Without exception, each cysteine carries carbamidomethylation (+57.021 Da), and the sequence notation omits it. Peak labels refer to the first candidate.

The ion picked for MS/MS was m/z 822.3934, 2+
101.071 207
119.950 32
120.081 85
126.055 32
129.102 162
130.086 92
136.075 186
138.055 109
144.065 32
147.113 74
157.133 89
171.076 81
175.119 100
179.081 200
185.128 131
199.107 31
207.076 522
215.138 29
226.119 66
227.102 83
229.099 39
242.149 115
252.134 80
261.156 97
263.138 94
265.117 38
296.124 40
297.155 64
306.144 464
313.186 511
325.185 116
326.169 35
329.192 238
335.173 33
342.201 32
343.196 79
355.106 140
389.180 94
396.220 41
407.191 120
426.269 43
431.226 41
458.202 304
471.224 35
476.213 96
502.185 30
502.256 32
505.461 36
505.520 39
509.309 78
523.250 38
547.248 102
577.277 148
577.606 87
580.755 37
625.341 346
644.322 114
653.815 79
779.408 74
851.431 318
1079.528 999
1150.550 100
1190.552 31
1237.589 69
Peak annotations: y1+ (175.119); y3+ (329.192); y6+ (625.341); y8+ (851.431); y10+ (1079.528); y12+ (1237.589); b1+ (207.076); b2+ (306.144); b3+ (407.191); b3-H2O+ (389.180); b4-H2O+ (476.213); b5-H2O+ (547.248); a1+ (179.081); int. PE-CO (199.107); int. PQ (226.119); int. PE (227.102); int. PM (229.099); int. PQA (297.155); int. PEPQA (523.250); Q immonium (101.071); Y immonium (136.075)
Matches: {"[+43.0058]-YVTSAPMPEPQAPGR": 0.90}
Mods: carbamylation on the N-terminus; Calculated mass: 1642.7773 Da; Error: -3.1 ppm; Intensity explained: 54%; Order not shown by the fragments: S4-A5, P6-M7, P8-E9, P10-A12, P13-G14

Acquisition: The study's record names Mycobacterium tuberculosis and Homo sapiens. Proteins digested by filter-aided sample preparation (FASP) with trypsin; shotgun LC-MS/MS on an Ultimate 3000 nano-LC coupled to a Q Exactive mass spectrometer, data-dependent acquisition. The proteins were cleaved with trypsin. Precursors were fragmented using HCD; instrument: Q Exactive.